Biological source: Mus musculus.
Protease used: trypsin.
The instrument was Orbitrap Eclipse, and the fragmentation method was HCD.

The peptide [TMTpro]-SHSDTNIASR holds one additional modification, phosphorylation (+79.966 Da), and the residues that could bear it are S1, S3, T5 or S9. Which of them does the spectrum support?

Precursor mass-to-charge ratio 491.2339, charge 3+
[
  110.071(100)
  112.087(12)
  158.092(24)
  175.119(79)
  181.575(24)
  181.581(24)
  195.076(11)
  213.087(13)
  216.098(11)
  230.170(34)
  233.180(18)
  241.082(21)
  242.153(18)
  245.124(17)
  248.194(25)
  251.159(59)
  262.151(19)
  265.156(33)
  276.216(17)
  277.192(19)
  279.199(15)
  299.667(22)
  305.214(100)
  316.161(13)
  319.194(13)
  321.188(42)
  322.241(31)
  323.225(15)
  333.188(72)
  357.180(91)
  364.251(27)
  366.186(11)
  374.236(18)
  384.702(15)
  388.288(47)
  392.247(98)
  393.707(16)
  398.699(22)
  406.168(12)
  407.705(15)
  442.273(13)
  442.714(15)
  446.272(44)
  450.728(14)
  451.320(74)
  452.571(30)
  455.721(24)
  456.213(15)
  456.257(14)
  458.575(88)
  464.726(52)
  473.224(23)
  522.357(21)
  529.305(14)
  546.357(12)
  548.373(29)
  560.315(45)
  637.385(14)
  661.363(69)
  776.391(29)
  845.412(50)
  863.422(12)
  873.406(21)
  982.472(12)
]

Fits S3, not S1: b2 2+ at 265.156, b1 at 392.247 and b2 at 529.305. The ions b4 2+ at 406.168, y6 at 661.363 and y7 at 776.391 fit S3 and not T5. A fit to y3 at 333.188, y5 at 560.315 and y6 at 661.363 is obtained with S3 and not with S9. S3 is the modified position, so the peptide reads [TMTpro]-SHS[Phospho]DTNIASR.

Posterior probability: 0.99
Interpreted peaks: 305.21: whole tag, 110.07: H immonium, 392.25: b1, 357.18: b4-H3PO4 2+, 458.58: parent-H3PO4 3+, 175.12: y1, 333.19: y3, 661.36: y6, 464.73: b6-H3PO4 2+, 845.41: y8-H3PO4, 560.32: y5, 446.27: y4, 265.16: b2 2+, 776.39: y7, 364.25: a1, 158.09: y1-NH3, 299.67: b3-H3PO4 2+, 262.15: y2, 245.12: y2-NH3, 407.71: b5-H3PO4 2+, 529.31: b2, 316.16: y3-NH3, 982.47: y9-H3PO4, 406.17: b4 2+, 112.09: R-NH3 immonium, 216.10: internal TN